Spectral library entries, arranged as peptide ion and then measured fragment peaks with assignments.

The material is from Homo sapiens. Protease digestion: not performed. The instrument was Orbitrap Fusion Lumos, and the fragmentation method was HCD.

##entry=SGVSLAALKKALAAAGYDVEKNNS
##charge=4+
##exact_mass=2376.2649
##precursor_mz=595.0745
110.07;8
115.09;8
120.08;18
129.10;52
136.08;95 "Imm-Y"
145.06;15 "b2"
151.08;9
173.13;17 "SL-CO internal"
187.11;25 "VS internal"
193.10;11
199.11;10
201.12;18 "SL internal"
215.10;7 "DV internal"
240.13;16
244.13;21 "b3"
279.10;11 "YD internal"
313.15;13 "b4-H2O"
327.17;9
331.16;11 "b4"
345.67;8 "y6++"
357.07;12
392.29;10
398.24;9
410.30;27
416.25;8 "a5"
426.23;14 "b5-H2O"
428.32;15
444.25;12 "b5"
445.20;8 "y4-NH3"
462.23;31 "y4"
497.27;9 "b6-H2O"
515.28;14 "b6"
556.23;9
559.36;18
568.31;9 "b7-H2O"
573.26;16 "y5-H2O"
574.25;20 "y5-NH3"
577.37;44
586.32;14 "b7"
591.27;72 "y5"
654.43;10
673.32;11 "y6-NH3"
690.34;26 "y6"
696.48;13
699.40;10 "b8"
705.43;13 "b16++"
711.46;12
722.91;28
756.09;11
758.41;12
767.51;18
772.45;13
772.95;15
788.34;20 "y7-NH3"
805.37;35 "y7"
824.54;14
838.55;15
844.47;100 "b18++"
895.57;19
909.59;12
959.02;8
966.61;19
1058.63;8
1166.73;7
Estimated confidence: confident

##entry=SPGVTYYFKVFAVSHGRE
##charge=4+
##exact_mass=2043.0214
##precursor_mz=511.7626
110.07;11 "Imm-H"
120.08;30 "Imm-F"
129.10;76
136.08;29 "Imm-Y"
155.08;11 "PG internal"
157.10;64 "a2"
184.07;41
185.09;23 "b2"
219.15;5
237.12;23 "TY-CO internal"
240.13;5 "GVT-H2O internal"
242.11;13 "b3"
249.62;16 "y4++"
254.15;7 "PGV internal"
258.14;12 "GVT internal"
265.12;10 "TY internal"
276.17;8 "FK internal"
293.14;16 "y5++"
307.68;6
313.19;8
337.19;5
342.67;8 "y6++"
361.18;25 "y3"
378.19;9 "y7++"
403.20;6
428.18;7 "TYY internal"
446.28;5 "KVFA internal"
451.73;17 "y8++"
480.59;8 "y12+++"
480.92;8 "y12+++ isotope"
485.50;6
485.75;8
490.00;100 "y17++++"
490.26;92 "y17++++ isotope"
493.20;6
498.24;29 "y4"
501.26;21 "y9++"
518.26;9 "PGVTY internal"
534.94;13 "y13+++"
538.30;5 "YFKV internal"
562.95;5
565.31;29 "y10++"
568.62;35 "y14+++"
585.27;61 "y5"
601.65;5 "y15+++"
601.98;7 "y15+++ isotope"
614.98;6
620.65;29 "y16+++"
638.84;28 "y11++"
653.00;7 "y17+++"
653.34;11 "y17+++ isotope"
681.32;7 "PGVTYY internal"
684.34;22 "y6"
720.37;42 "y12++"
755.38;27 "y7"
801.91;25 "y13++"
802.41;27 "y13++ isotope"
828.39;5
852.43;37 "y14++"
902.45;36 "y8"
958.50;5
1001.52;22 "y9"
1020.52;5
1129.61;5 "y10"
Estimated confidence: confident